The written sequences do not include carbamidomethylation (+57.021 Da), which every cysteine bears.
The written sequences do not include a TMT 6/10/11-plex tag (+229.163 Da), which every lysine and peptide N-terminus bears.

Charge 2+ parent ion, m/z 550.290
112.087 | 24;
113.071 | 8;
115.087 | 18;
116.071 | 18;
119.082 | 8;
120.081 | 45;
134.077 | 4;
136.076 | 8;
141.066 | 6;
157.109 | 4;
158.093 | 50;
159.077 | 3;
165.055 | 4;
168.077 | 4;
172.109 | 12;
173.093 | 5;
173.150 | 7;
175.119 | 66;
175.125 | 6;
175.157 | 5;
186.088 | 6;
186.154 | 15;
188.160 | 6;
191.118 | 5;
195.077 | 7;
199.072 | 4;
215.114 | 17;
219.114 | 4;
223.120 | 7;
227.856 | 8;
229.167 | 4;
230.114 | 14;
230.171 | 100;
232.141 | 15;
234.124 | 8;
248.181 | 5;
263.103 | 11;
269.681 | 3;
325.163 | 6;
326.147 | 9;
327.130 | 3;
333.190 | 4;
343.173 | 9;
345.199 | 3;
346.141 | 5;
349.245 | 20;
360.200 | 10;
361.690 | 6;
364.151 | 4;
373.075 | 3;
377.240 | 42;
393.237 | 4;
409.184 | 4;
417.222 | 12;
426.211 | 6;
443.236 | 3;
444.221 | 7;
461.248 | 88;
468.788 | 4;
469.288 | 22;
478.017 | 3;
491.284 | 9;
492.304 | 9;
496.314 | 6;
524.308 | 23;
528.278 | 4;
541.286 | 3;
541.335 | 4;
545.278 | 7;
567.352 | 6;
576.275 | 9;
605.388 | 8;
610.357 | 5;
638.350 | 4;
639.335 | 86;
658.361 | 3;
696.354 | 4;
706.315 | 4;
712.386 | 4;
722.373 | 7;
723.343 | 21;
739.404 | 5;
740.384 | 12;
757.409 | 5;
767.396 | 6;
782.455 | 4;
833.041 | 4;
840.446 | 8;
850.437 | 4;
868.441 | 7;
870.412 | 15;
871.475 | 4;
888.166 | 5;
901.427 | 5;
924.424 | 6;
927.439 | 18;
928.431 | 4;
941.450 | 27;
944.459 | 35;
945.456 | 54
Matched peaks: 230.171 is intact tag, 461.248 is y4, 639.335 is b3, 175.119 is y1, 158.093 is y1-NH3, 120.081 is F immonium, 377.240 is b1, 112.087 is R-NH3 immonium, 524.308 is b2, 723.343 is y6, 349.245 is a1, 215.114 is y2-NH3, 232.141 is y2, 230.114 is int. TQ, 740.384 is b4, 263.103 is int. FD, 360.200 is y3, 576.275 is y5, 343.173 is y3-NH3, 840.446 is a5, 722.373 is b4-H2O, 444.221 is y4-NH3, 868.441 is b5, 496.314 is a2, 186.088 is int. QG, 346.141 is int. FDT-H2O, 157.109 is y1-H2O, 364.151 is int. FDT, 706.315 is y6-NH3, 850.437 is b5-H2O, 712.386 is a4, 443.236 is y4-H2O, 541.286 is p-H2O²⁺
Suggested sequence: FFDTQGR
How sure: near certain, 99%
Mods: only the fixed ones
Calculated monoisotopic mass: 1098.5661 Da
Backbone bonds with an ion: 6 of 6
Neutral mass: 1098.565 Da
Order not fixed by the main ion series: none

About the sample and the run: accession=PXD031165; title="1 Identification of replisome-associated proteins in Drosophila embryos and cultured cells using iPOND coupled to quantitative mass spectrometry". Species sampled: Drosophila melanogaster. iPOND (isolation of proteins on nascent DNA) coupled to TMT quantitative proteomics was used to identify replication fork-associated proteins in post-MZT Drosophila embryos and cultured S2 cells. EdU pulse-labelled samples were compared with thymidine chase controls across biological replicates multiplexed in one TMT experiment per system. The sample: extract: iPOND streptavidin pull-down of EdU-labelled nascent chromatin; multiplexed conditions: EdU pulse and thymidine chase replicates. The proteins underwent trypsin digestion. Fragmentation used: HCD.